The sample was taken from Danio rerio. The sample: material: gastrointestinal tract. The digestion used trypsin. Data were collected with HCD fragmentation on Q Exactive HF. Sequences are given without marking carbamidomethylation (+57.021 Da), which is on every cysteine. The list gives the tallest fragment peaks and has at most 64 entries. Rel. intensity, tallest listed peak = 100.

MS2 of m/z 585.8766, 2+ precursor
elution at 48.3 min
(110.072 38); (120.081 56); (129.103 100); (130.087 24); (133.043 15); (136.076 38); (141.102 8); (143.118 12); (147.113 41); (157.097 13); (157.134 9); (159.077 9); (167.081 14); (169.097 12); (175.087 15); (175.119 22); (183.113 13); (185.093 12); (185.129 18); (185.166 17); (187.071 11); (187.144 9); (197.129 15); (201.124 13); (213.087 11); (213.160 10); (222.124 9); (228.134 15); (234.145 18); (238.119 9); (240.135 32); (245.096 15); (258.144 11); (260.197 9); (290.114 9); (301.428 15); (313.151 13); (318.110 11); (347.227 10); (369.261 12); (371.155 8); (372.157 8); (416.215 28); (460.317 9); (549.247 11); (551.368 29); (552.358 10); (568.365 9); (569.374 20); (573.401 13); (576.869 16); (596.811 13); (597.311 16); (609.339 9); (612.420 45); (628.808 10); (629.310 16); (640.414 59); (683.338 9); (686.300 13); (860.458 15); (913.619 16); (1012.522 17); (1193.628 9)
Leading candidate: EKLNIILISK
Estimated probability: 99%
Modifications: none | Chemical formula: C54H99N13O15 | Matched intensity: 25% | Cleavages seen: 6 of 9 | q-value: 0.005 | Neutral mass: 1169.739 Da | Order not shown by the fragments: E1-K2, L3-I5
Labelled peaks: 147.113 -> y1, 234.145 -> y2, 347.227 -> y3, 460.317 -> y4, 573.401 -> y5, 913.619 -> y8, 258.144 -> b2, 129.103 -> y1-H2O, 130.087 -> y1-NH3, 240.135 -> b2-H2O, 576.869 -> p-H2O++